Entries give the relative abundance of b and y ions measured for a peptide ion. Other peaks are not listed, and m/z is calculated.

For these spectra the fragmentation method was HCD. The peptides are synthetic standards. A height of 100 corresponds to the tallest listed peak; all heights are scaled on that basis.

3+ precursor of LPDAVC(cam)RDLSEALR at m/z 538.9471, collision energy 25
mz:175.119 int:2 y1,
mz:211.144 int:13 b2,
mz:288.161 int:1 y5^2,
mz:288.203 int:1 y2,
mz:326.171 int:4 b3,
mz:359.240 int:3 y3,
mz:397.208 int:3 b4,
mz:406.708 int:1 b7^2,
mz:464.221 int:5 b8^2,
mz:480.267 int:2 y8^2,
mz:488.283 int:2 y4,
mz:496.277 int:1 b5,
mz:520.763 int:4 b9^2,
mz:560.282 int:15 y9^2,
mz:564.279 int:1 b10^2,
mz:575.315 int:7 y5,
mz:609.817 int:16 y10^2,
mz:628.801 int:1 b11^2,
mz:645.335 int:30 y11^2,
mz:664.319 int:1 b12^2,
mz:688.399 int:2 y6,
mz:702.849 int:91 y12^2,
mz:751.375 int:100 y13^2,
mz:803.426 int:1 y7,
mz:927.435 int:1 b8,
mz:1327.631 int:1 b12

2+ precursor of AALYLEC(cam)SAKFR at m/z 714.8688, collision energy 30
mz:143.081 int:11 b2,
mz:175.119 int:18 y1,
mz:256.166 int:70 b3,
mz:322.187 int:10 y2,
mz:384.695 int:2 y6^2,
mz:419.229 int:27 b4,
mz:449.216 int:4 y7^2,
mz:450.282 int:12 y3,
mz:505.758 int:23 y8^2,
mz:521.319 int:8 y4,
mz:532.313 int:3 b5,
mz:587.290 int:73 y9^2,
mz:608.352 int:18 y5,
mz:643.832 int:44 y10^2,
mz:679.350 int:15 y11^2,
mz:768.382 int:56 y6,
mz:897.425 int:100 y7,
mz:1010.509 int:100 y8,
mz:1173.572 int:66 y9,
mz:1254.619 int:3 b11,
mz:1286.656 int:9 y10

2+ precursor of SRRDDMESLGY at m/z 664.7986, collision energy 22
mz:182.081 int:15 y1,
mz:239.103 int:30 y2,
mz:244.140 int:2 b2,
mz:315.651 int:30 b5^2,
mz:352.187 int:8 y3,
mz:381.172 int:5 b6^2,
mz:400.242 int:10 b3,
mz:439.219 int:13 y4,
mz:445.693 int:60 b7^2,
mz:489.209 int:29 b8^2,
mz:515.268 int:28 b4,
mz:545.751 int:58 b9^2,
mz:568.261 int:4 y5,
mz:574.262 int:59 b10^2,
mz:630.295 int:100 b5,
mz:699.302 int:49 y6,
mz:761.336 int:3 b6,
mz:814.329 int:7 y7,
mz:890.378 int:6 b7

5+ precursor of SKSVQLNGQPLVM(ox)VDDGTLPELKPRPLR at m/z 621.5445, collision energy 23
mz:175.119 int:1 y1,
mz:216.134 int:4 b2,
mz:265.650 int:1 b5^2,
mz:303.166 int:1 b3,
mz:322.192 int:1 b6^2,
mz:369.233 int:6 y9^3,
mz:379.214 int:2 b7^2,
mz:402.235 int:3 b4,
mz:406.928 int:1 y10^3,
mz:407.725 int:9 b8^2,
mz:440.298 int:1 y7^2,
mz:440.610 int:1 y11^3,
mz:459.617 int:1 y12^3,
mz:471.754 int:9 b9^2,
mz:497.960 int:1 y13^3,
mz:520.280 int:3 b10^2,
mz:530.293 int:7 b5,
mz:536.302 int:2 y14^3,
mz:553.346 int:27 y9^2,
mz:569.325 int:6 y15^3,
mz:576.822 int:2 b11^2,
mz:609.888 int:4 y10^2,
mz:618.336 int:20 y16^3,
mz:626.356 int:2 b12^2,
mz:643.377 int:5 b6,
mz:651.359 int:15 y17^3,
mz:660.411 int:2 y11^2,
mz:688.922 int:5 y12^2,
mz:689.054 int:4 y18^3,
mz:699.874 int:1 b13^2,
mz:721.405 int:100 y19^3,
mz:746.436 int:5 y13^2,
mz:757.420 int:4 b7,
mz:783.098 int:1 y21^3,
mz:803.949 int:6 y14^2,
mz:814.442 int:2 b8,
mz:853.483 int:5 y15^2,
mz:927.001 int:3 y16^2,
mz:942.500 int:8 b9,
mz:976.535 int:1 y17^2,
mz:1081.604 int:1 y19^2

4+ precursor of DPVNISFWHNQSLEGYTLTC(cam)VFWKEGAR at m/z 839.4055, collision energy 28
mz:175.119 int:28 y1,
mz:213.087 int:100 b2,
mz:303.178 int:32 y3,
mz:312.155 int:78 b3,
mz:373.701 int:9 y6^2,
mz:426.198 int:90 b4,
mz:432.220 int:38 y4,
mz:447.235 int:21 y7^2,
mz:496.769 int:12 y8^2,
mz:539.282 int:45 b5,
mz:560.315 int:44 y5,
mz:576.785 int:18 y9^2,
mz:606.294 int:6 y15^3,
mz:626.314 int:8 b6,
mz:627.308 int:41 y10^2,
mz:683.850 int:17 y11^2,
mz:713.331 int:11 b12^2,
mz:734.374 int:26 y12^2,
mz:746.394 int:60 y6,
mz:799.387 int:29 y20^3,
mz:815.906 int:13 y13^2,
mz:844.417 int:45 y14^2,
mz:861.413 int:24 y21^3,
mz:893.463 int:77 y7,
mz:908.938 int:31 y15^2,
mz:910.436 int:26 y22^3,
mz:939.446 int:85 y23^3,
mz:965.480 int:22 y16^2,
mz:977.141 int:29 y24^3,
mz:992.531 int:37 y8,
mz:1008.996 int:24 y17^2,
mz:1015.156 int:68 y25^3,
mz:1048.178 int:18 y26^3,
mz:1073.025 int:19 y18^2,
mz:1152.562 int:46 y9,
mz:1198.576 int:28 y20^2,
mz:1210.564 int:11 b10,
mz:1253.609 int:60 y10,
mz:1291.616 int:12 y21^2,
mz:1338.623 int:8 b11,
mz:1366.694 int:24 y11,
mz:1408.666 int:15 y23^2,
mz:1467.741 int:15 y12

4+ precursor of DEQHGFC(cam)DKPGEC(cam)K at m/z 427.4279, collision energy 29
mz:147.113 int:17 y1,
mz:245.077 int:29 b2,
mz:295.634 int:44 y5^2,
mz:307.143 int:24 y2,
mz:331.809 int:14 y8^3,
mz:359.681 int:17 y6^2,
mz:417.195 int:33 y7^2,
mz:445.525 int:40 y11^3,
mz:488.212 int:27 y12^3,
mz:493.208 int:20 y4,
mz:497.210 int:91 y8^2,
mz:531.226 int:13 y13^3,
mz:570.744 int:8 y9^2,
mz:590.260 int:100 y5,
mz:599.255 int:49 y10^2,
mz:667.784 int:12 y11^2,
mz:718.355 int:11 y6

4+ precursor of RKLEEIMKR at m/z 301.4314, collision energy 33
mz:175.119 int:100 y1,
mz:285.203 int:20 b2,
mz:303.214 int:51 y2,
mz:328.690 int:8 b5^2,
mz:398.287 int:3 b3,
mz:434.254 int:43 y3,
mz:527.330 int:12 b4,
mz:547.338 int:16 y4,
mz:656.373 int:24 b5,
mz:676.381 int:7 y5,
mz:805.424 int:3 y6

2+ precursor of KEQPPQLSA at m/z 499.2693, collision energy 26
mz:177.087 int:84 y2,
mz:258.145 int:3 b2,
mz:290.171 int:14 y3,
mz:290.658 int:3 b5^2,
mz:354.687 int:33 b6^2,
mz:386.203 int:64 b3,
mz:411.229 int:19 b7^2,
mz:418.230 int:2 y4,
mz:454.745 int:22 b8^2,
mz:483.256 int:14 b4,
mz:515.282 int:11 y5,
mz:580.309 int:8 b5,
mz:612.335 int:95 y6,
mz:708.367 int:100 b6,
mz:740.394 int:1 y7,
mz:821.452 int:76 b7,
mz:908.484 int:5 b8